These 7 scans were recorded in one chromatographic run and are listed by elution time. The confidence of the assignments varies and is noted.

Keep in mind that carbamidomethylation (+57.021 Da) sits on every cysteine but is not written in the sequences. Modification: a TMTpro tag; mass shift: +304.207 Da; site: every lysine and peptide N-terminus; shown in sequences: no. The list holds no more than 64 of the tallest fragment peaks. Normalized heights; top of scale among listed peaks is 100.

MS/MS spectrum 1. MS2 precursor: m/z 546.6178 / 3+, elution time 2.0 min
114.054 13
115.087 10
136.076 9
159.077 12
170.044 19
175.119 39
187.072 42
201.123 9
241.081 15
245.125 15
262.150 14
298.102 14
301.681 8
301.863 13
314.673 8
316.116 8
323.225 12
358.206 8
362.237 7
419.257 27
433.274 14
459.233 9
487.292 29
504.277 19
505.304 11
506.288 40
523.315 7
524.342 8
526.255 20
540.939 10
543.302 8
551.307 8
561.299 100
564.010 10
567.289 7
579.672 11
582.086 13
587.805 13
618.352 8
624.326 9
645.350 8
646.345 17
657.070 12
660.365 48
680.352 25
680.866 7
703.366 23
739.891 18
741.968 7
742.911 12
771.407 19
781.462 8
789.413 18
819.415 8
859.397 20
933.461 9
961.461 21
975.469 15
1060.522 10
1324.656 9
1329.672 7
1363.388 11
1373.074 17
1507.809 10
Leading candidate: GGSR[+0.9840]GEEVGELSR
Chance of being right: 0.85
Cleavages seen: 10 of 12
Protein's organism: Homo sapiens
Residues the ladder does not order: G5-E6, E10-L11
Peaks accounted for:
159.08: internal-GE-CO
175.12: y1
187.07: internal-GE
201.12: internal-LS
245.13: y2-NH3
262.15: y2
298.10: internal-GEE-H2O
316.12: internal-GEE
358.21: y3-NH3
362.24: b1
419.26: b2
504.28: y4
506.29: b3
540.94: precursor-NH3³⁺
561.30: y5
646.35: b4-NH3
660.37: y6
703.37: b5-NH3
771.41: y7-H2O
789.41: y7
961.46: b7-NH3
975.47: y9
1060.52: b8-NH3

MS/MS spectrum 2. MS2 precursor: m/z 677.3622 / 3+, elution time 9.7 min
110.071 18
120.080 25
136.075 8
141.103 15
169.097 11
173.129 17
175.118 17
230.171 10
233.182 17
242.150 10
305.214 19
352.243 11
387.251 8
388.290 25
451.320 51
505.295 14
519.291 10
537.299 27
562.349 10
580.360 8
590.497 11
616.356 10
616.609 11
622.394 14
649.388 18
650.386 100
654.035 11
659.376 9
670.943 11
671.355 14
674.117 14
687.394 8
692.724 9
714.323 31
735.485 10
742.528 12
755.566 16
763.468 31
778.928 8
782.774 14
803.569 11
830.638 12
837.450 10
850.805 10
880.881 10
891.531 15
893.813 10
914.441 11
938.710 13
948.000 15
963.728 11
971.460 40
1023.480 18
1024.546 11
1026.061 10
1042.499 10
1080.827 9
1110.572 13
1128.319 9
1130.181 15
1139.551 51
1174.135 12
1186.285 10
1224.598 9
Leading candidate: TMLLQPAGSLGSYS[-18.0106]YR
Chance of being right: 0.45
Also possible: TMLLQPAGSLGS[-18.0106]YSYR (confidence 0.45)
Positional isomers that this scan does not fully resolve.
Protein's organism: Homo sapiens
Peaks accounted for for the leading candidate:
136.08: imm Y
175.12: y1
305.21: cleaved tag
519.29: b2-H2O
537.30: b2
622.39: a3
650.39: b3
671.36: precursor-H2O³⁺
714.32: y6
763.47: b4
891.53: b5
914.44: y8
971.46: y9
1042.50: y10
1139.55: y11

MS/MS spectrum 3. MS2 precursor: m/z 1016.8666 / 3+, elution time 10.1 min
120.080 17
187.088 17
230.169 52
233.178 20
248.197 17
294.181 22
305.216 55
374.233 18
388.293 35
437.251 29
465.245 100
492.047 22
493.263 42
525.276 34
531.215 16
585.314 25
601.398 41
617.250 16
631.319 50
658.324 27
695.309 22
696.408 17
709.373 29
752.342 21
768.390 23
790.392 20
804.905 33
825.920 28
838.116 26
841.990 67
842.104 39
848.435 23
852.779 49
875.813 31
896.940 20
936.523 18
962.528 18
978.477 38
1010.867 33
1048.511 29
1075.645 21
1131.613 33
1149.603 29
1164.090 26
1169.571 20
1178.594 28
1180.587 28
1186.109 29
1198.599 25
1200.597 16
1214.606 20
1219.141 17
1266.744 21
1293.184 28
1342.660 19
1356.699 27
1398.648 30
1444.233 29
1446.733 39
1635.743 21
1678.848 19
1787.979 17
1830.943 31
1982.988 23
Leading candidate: CPFPSRPDNGFVNYPAKPTLY
Chance of being right: 0.85
Cleavages seen: 9 of 20
Protein's organism: Homo sapiens
Residues the ladder does not order: P2-F3, P4-R6, P7-D8, N9-F11, P15-K17, P18-Y21
Peaks accounted for:
120.08: imm F
305.22: cleaved tag
437.25: a1
465.25: b1
493.26: y4
525.28: b6²⁺
585.31: internal-PFPSR
601.40: internal-PAK
631.32: b8²⁺
709.37: b3
790.39: b11²⁺
896.94: b13²⁺
978.48: b14²⁺
1010.87: precursor-H2O³⁺
1075.65: y7-H2O
1678.85: b12
1787.98: y13
1982.99: y15-NH3

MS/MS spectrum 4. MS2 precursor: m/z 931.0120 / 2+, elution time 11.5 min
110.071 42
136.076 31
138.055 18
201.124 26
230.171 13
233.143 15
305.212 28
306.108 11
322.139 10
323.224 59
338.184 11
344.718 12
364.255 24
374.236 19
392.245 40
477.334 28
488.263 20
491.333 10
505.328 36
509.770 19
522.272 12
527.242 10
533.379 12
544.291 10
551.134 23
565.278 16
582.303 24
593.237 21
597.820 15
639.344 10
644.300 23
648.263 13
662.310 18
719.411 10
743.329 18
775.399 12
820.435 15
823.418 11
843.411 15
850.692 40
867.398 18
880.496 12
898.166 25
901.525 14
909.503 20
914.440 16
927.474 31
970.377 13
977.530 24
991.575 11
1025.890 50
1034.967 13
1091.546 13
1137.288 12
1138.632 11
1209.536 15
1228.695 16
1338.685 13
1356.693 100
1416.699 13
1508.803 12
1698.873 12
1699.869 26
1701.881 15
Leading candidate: SLPSGGYTVIPFYR
Chance of being right: 0.65
Peaks accounted for:
136.08: imm Y
305.21: cleaved tag
322.14: internal-GYT
338.18: y2
364.26: a1
392.25: b1
477.33: a2
505.33: b2
565.28: y4-NH3
582.30: y4
1338.69: y12-H2O
1356.69: y12

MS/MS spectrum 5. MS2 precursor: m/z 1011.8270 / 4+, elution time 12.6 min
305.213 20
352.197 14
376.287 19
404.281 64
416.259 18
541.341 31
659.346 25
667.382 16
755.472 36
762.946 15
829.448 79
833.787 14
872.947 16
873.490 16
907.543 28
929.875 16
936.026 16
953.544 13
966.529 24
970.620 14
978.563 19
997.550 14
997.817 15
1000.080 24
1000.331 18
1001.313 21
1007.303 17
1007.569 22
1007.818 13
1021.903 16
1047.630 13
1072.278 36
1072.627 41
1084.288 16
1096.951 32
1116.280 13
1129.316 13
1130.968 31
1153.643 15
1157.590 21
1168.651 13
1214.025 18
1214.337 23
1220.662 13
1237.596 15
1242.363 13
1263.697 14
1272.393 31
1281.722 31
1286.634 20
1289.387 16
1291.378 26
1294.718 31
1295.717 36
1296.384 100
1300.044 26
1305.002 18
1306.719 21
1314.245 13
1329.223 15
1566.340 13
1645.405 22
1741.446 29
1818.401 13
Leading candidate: VHLTPEEKTAVNALWGKVNVDAVGGEALGR via the M+1 peak
Chance of being right: 0.90
Cleavages seen: 13 of 29
Protein's organism: Homo sapiens
Residues the ladder does not order: L3-T4, P5-E7, K8-V11, N12-A13, G16-K17, N19-D21, A22-V23, G24-E26, A27-R30
Peaks accounted for:
305.21: cleaved tag
352.20: internal-HLT
376.29: a1
404.28: b1
416.26: y4
541.34: b2
659.35: y7
755.47: b4
762.95: b8-H2O²⁺
829.45: y9
873.49: y15²⁺
907.54: b11²⁺
929.88: b17³⁺
966.53: y16²⁺
978.56: y23³⁺
1000.08: b13²⁺
1007.30: precursor-NH3⁴⁺
1047.63: b14-H2O²⁺
1072.28: b21³⁺
1096.95: y26³⁺
1157.59: y12
1214.03: y29³⁺

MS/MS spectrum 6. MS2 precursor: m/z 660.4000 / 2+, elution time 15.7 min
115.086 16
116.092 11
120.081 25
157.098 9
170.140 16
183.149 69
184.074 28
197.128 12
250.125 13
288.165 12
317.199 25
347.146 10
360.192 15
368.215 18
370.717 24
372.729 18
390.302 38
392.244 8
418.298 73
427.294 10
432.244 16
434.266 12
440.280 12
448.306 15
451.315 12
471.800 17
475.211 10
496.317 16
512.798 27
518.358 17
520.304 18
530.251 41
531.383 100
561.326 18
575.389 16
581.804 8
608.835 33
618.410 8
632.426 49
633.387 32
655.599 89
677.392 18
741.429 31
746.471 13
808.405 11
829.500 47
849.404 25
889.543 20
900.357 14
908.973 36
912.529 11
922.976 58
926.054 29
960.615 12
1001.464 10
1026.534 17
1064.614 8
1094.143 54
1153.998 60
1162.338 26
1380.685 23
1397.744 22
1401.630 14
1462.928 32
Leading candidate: SAGILTLPIM
Chance of being right: 0.65
Peaks accounted for:
360.19: y3
392.24: b1
520.30: b3
633.39: b4
746.47: b5
829.50: b6-H2O
960.62: b7

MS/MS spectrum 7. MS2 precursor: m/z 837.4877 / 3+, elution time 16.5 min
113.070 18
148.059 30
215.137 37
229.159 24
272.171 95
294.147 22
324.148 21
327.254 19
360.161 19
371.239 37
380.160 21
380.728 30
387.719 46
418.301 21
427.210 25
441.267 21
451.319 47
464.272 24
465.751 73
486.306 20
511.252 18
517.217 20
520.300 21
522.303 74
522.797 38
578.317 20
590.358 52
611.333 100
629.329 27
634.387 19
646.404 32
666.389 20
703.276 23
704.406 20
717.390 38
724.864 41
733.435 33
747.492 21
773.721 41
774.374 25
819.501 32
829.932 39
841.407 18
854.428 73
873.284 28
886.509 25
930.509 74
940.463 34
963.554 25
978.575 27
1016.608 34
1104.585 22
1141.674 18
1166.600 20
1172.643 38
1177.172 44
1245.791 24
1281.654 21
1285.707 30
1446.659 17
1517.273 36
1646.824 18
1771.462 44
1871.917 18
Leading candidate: WVGGPEIELIAIATGGRIVPR via the M+2 peak
Chance of being right: 0.80
Peaks accounted for:
272.17: y2
371.24: y3
590.36: b2
704.41: b4
733.44: y14²⁺
930.51: b6
1172.64: b8
1285.71: b9

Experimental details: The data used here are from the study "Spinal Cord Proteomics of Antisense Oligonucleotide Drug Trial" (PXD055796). Sample origin: Homo sapiens. Conditions of this sample: run type: fraction series; material: spinal cord tissue; extract: high-pH reversed-phase peptide fraction; fraction: 23. Protease: trypsin. Acquired on Orbitrap Astral with HCD.